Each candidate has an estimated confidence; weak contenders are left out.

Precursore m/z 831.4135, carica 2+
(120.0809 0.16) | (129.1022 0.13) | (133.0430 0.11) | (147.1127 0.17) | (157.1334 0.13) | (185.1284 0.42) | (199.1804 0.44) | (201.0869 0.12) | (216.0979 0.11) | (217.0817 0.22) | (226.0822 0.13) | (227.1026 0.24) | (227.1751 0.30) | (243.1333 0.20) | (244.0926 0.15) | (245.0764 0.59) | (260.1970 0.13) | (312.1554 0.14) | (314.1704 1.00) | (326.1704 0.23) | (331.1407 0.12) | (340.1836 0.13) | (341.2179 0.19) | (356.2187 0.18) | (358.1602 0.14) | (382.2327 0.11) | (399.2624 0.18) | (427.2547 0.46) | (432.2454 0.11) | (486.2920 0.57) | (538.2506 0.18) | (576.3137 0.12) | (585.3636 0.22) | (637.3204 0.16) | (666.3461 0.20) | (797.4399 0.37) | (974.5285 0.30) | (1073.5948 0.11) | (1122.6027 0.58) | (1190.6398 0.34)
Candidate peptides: {"DELC[Carbamidomethyl]SVGLDLWQVK": "possible"}
Observed mass: 1660.812 Da
Identified fragments: 147.1127 is y1 +K, 245.0764 is b2 +DE, 358.1602 is b3 +L, 129.1022 is y1-H2O, 217.0817 is a2, 133.0430 is C(cam) immonium

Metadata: Organisms in this study: Spodoptera frugiperda and Trichoplusia ni. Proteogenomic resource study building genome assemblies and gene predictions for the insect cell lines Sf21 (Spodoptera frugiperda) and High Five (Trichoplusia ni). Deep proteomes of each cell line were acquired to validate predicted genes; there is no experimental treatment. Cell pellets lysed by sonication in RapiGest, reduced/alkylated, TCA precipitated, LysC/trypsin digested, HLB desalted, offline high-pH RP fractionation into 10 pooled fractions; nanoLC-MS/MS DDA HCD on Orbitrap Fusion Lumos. Recorded for this sample: strain: Sf21; material: cells; extract: tryptic peptides, high pH reversed-phase prefractionated; method: MaxQuant Andromeda peak list, HCD FTMS. Cleaved with trypsin. Peaks come from MaxQuant's processed lists, in which most multiply charged fragments are given as 1+.